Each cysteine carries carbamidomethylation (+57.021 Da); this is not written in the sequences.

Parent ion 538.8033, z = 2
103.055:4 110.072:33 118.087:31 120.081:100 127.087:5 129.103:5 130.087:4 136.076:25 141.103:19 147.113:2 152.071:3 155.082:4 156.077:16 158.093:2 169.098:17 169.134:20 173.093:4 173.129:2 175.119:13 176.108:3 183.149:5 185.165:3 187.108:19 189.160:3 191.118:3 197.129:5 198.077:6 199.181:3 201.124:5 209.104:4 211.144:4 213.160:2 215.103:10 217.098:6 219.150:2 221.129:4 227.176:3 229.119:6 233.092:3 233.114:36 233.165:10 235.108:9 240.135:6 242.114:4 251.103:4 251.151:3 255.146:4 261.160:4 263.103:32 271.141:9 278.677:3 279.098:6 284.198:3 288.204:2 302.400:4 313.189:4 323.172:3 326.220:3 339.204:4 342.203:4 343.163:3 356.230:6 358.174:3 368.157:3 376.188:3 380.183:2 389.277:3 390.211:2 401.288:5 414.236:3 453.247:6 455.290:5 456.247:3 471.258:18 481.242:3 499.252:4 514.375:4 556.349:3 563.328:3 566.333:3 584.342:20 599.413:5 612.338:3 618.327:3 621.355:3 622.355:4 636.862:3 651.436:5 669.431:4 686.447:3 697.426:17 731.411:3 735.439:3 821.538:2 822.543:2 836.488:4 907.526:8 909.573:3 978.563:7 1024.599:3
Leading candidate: LK[GG]DIIFDV
P(correct): 0.99
Not ruled out: nothing close
Modifications: a diglycine remnant of ubiquitin on K2
Precursor error: +0.6 ppm
Intensity explained: 36%
Backbone bonds with an ion: 6 of 7
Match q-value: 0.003
Organism: Homo sapiens
Observed mass: 1075.592 Da
Order not fixed by the main ion series: L1-K2
Marked peaks: 118.09 -> y1, 120.08 -> imm(F), 215.10 -> y2-H2O, 233.11 -> y2, 339.20 -> b2-NH3, 342.20 -> int. DII, 356.23 -> b2, 376.19 -> int. IFD, 380.18 -> y3, 414.24 -> b6-NH3++, 453.25 -> b3-H2O, 471.26 -> b3, 556.35 -> a4, 566.33 -> b4-H2O, 584.34 -> b4, 669.43 -> a5, 697.43 -> b5

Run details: The sample analysed here came from Homo sapiens. The sample: strain: U2OS; material: cells; treatment: MG132 (proteasome inhibitor); dose: 10 µM; time: 4 h; medium: DMEM with 10% fetal bovine serum; extract: diGly (K-ε-GG) antibody enrichment; fraction: pool P2. The protease here was trypsin. Peptides were fragmented with HCD and the spectra were recorded on Q Exactive.